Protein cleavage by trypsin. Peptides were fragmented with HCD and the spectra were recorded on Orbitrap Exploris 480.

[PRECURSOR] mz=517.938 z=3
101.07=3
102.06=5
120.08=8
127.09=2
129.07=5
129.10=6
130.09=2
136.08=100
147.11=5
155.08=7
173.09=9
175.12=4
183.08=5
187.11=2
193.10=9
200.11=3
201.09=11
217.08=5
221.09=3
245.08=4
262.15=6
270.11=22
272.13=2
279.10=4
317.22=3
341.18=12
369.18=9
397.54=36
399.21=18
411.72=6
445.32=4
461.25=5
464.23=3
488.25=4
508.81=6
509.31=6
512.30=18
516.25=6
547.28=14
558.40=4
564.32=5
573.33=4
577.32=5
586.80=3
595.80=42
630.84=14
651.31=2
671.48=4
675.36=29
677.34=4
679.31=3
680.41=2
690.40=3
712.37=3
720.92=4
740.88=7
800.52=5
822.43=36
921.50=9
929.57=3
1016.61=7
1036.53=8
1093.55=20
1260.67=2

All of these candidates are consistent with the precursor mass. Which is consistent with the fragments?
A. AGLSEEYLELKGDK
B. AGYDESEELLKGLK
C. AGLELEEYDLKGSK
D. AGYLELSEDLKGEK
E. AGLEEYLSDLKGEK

Pick B, AGYDESEELLKGLK.

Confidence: 0.99
Fragment ions: 101.07 -> a2; 102.06 -> Imm-E; 129.07 -> b2; 129.10 -> y1-H2O; 130.09 -> y1-NH3; 136.08 -> Imm-Y; 147.11 -> y1; 317.22 -> y3; 445.32 -> y4; 508.81 -> y9++; 509.31 -> y9++ isotope; 558.40 -> y5; 564.32 -> y10-H2O++; 573.33 -> y10++; 630.84 -> y11++; 671.48 -> y6; 712.37 -> y12++; 740.88 -> y13++; 800.52 -> y7; 929.57 -> y8; 1016.61 -> y9; 1260.67 -> y11